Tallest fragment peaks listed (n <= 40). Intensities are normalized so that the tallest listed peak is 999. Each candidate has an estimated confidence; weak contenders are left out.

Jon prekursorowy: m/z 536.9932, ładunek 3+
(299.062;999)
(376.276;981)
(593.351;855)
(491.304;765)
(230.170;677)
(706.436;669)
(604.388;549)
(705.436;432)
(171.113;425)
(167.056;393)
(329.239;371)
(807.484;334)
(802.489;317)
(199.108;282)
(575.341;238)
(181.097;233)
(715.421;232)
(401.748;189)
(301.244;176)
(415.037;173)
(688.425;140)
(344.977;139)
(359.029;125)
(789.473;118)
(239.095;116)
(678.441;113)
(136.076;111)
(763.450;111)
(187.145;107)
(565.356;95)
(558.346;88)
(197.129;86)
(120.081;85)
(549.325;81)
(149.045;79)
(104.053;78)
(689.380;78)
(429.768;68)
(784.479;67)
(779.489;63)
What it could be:
1. (tmt)-VYTLTPTLDK(tmt) | 0.99
Chemical formula: C69[13C]8H127N13[15N]2O21; Calculated mass: 1607.9540 Da; Precursor error: +2.3 ppm; Backbone bonds with an ion: 8 of 9; Taxon: Oreochromis niloticus; Order not shown by the fragments: Y2-T3
Peak annotations: 376.276 is y1 | 491.304 is y2 | 604.388 is y3 | 705.436 is y4 | 802.489 is y5 | 401.748 is y5^2 | 329.239 is b1 | 593.351 is b3 | 706.436 is b4 | 807.484 is b5 | 784.479 is y5-H2O | 575.341 is b3-H2O | 688.425 is b4-H2O | 789.473 is b5-H2O | 301.244 is a1 | 565.356 is a3 | 678.441 is a4 | 779.489 is a5 | 171.113 is internal-TP-CO | 181.097 is internal-TP-H2O | 199.108 is internal-TP | 136.076 is imm Y | 230.170 is intact tag

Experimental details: This sample is of Oreochromis niloticus niloticus origin. Sample details: fraction: 5. The enzyme used for digestion was trypsin. The measurements used Q Exactive as the mass spectrometer and HCD for fragmentation.